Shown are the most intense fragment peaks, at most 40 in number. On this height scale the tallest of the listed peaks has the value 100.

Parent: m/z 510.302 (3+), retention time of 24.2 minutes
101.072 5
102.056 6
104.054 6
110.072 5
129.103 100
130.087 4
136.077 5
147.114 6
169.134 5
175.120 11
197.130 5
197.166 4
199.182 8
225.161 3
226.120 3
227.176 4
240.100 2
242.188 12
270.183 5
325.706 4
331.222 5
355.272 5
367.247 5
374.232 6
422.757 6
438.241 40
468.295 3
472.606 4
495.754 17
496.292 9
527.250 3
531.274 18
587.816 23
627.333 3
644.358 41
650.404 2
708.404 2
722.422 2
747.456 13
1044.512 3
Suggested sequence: LKLIAN[Deamidated]NTTVERR - 0.95
Mods: deamidation on N6; Matched intensity: 50%; Bond coverage: 8 of 12; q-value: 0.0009; Protein's organism: Homo sapiens; Neutral mass: 1527.884 Da; Residues whose order the peaks leave open: N7-E11
Peak assignments: Imm-E 102.056; b3-18(2+) 169.134; y1 175.120; internal LI-28 199.182; b2-17 225.161; internal LI 227.176; b2 242.188; y2 331.222; b3 355.272; y7(2+) 438.241; y12(3+) 472.606; y8(2+) 495.754; y9(2+) 531.274; y10(2+) 587.816; y11(2+) 644.358; y12(2+) 708.404; y9-17 1044.512

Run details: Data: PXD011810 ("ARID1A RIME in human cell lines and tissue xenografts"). Organism: Homo sapiens. The study identifies chromatin-bound proteins interacting with ARID1A, BRG1 and estrogen receptor alpha in MCF7 breast cancer cells, and with estrogen receptor alpha in ER-positive patient-derived xenografts, using RIME (rapid immunoprecipitation mass spectrometry of endogenous proteins). IgG pull-downs serve as controls, and xenograft samples were quantified by TMT-multiplexed qPLEX-RIME. Sample details: treatment: BRG1 immunoprecipitation; extract: chromatin-bound proteins (RIME); method: Q Exactive HF, data-dependent MS2, label-free. The digestion used trypsin. The fragments were produced by HCD.